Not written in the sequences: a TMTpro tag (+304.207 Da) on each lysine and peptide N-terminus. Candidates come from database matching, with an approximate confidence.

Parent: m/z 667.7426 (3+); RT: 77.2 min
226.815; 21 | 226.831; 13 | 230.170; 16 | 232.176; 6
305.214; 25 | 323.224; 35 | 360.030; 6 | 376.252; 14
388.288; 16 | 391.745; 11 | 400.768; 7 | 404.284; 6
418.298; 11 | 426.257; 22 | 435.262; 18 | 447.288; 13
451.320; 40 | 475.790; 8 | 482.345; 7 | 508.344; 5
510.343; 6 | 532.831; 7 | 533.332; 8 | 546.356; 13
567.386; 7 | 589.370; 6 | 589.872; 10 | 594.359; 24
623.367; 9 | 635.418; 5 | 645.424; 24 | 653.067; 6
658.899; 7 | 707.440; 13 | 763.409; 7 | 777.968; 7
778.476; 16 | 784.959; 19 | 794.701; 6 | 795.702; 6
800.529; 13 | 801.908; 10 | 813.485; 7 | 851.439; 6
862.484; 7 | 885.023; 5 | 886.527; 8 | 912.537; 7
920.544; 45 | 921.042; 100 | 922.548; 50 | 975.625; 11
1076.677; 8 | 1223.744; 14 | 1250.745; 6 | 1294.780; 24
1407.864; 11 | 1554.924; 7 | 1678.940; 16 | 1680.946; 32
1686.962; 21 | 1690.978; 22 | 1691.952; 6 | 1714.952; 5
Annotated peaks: 451.32 y1, 975.63 y6, 1076.68 y7, 1223.74 y8, 1294.78 y9, 1407.86 y10, 1554.92 y11, 777.97 y11(2+), 813.49 y12(2+), 376.25 b1, 447.29 b2, 594.36 b3, 707.44 b4, 778.48 b5, 800.53 y4-NH3, 400.77 y4-NH3(2+), 305.21 cleaved tag
Interpretation: AAFIAFTGTPIRK (99%)
Theoretical neutral mass: 2000.2068 Da
Share of listed intensity explained: 27%
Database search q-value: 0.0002
From protein: Type I restriction enzyme endonuclease subunit (hsdR, Q6MH63)
Residues: 465-477
Protein's organism: Bdellovibrio bacteriovorus

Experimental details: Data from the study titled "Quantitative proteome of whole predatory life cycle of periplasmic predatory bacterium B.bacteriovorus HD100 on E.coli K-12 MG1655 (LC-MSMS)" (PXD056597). The sample derives from Bdellovibrio bacteriovorus HD100. Sample conditions: strain: HD100 and K-12 MG1655; material: cell pellet; genotype: wild type; medium: Ca/HEPES buffer. The enzyme used for digestion was trypsin. Instrument of acquisition: Orbitrap Fusion Lumos.